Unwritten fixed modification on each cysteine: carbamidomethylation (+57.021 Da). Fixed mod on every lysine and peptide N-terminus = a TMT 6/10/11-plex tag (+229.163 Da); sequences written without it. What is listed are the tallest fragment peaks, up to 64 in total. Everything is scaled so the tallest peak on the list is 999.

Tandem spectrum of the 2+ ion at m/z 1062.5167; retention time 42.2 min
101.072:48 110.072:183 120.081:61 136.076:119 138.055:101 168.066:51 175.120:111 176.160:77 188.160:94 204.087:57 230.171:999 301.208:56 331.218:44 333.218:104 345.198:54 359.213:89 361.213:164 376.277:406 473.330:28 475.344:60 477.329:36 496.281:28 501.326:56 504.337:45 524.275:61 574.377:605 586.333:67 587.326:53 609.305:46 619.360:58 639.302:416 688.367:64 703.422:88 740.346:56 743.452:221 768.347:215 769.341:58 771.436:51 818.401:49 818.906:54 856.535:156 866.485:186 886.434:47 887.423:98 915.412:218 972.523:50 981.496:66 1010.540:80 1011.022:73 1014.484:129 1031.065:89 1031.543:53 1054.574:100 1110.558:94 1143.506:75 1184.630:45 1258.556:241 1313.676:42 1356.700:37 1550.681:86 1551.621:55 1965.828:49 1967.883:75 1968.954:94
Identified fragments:
- y1 +K, 376.277
- y2 +T, 477.329
- y3 +P, 574.377
- y4 +E, 703.422
- y5 +Y, 866.485
- y7 +ED, 1110.558
- y9 +FV, 1356.700
- b1 +M, 361.213
- b2 +Y, 524.275
- b3 +D, 639.302
- b4 +E, 768.347
- b5 +F, 915.412
- b6 +V, 1014.484
- b8 +ED, 1258.556
- a1, 333.218
- a2, 496.281
- a5, 887.423
- immonium F, 120.081
- immonium Y, 136.076
- cleaved tag, 230.171
Peptide candidates:
1. MYDEFVEDYEPTK: 99%
Modified residues: only the fixed ones
Chemical formula: C91[13C]8H144N16[15N]2O31S
Monoisotopic mass: 2123.0175 Da
Backbone bonds with an ion: 11 of 12
Observed mass: 2123.019 Da
Order taken from the database: E7-D8

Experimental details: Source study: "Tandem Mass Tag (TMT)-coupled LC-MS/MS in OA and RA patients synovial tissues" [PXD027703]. The specimen is from Homo sapiens. Synovial tissue lysed in SDT buffer (SDS, Tris, DTT), trypsin digestion, TMT labelling, high pH reversed-phase fractionation into fractions, LC-MS/MS on Q Exactive. Recorded for this sample: run type: fraction series; material: synovial tissue; mixed groups: rheumatoid arthritis pools and osteoarthritis pools; extract: high pH reversed-phase peptide fraction. Enzyme: trypsin. Instrument = Q Exactive; fragmentation = HCD.